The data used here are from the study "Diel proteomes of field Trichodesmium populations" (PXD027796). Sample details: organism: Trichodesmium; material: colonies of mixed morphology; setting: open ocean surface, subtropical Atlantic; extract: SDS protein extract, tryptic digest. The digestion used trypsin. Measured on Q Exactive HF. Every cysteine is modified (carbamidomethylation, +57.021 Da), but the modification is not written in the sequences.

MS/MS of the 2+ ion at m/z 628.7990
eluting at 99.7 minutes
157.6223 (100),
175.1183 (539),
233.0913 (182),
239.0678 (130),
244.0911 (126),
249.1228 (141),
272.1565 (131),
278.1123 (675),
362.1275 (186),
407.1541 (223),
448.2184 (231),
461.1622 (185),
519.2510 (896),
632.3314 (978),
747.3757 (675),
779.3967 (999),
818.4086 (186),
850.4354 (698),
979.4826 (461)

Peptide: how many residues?
Residues: 11.

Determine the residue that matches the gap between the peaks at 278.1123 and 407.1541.
Observed 129.0418, residue mass 129.0426, matched to glutamate (E).

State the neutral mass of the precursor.
The value is 1255.583 Da, the product of (m/z − 1.00728) and 2.

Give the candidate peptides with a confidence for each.
YNEAFLAASDR
Reliability: near certain
Also possible: nothing close

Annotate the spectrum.
175.1183 -> y_1; 244.0911 -> internal NE; 278.1123 -> b_2; 407.1541 -> b_3; 448.2184 -> y_4; 461.1622 -> b_4-NH3; 519.2510 -> y_5; 632.3314 -> y_6; 779.3967 -> y_7; 850.4354 -> y_8; 979.4826 -> y_9

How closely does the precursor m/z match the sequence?
The m/z should be 628.7989 in theory, so the error is +0.1 ppm.

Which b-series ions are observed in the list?
b2 and b3.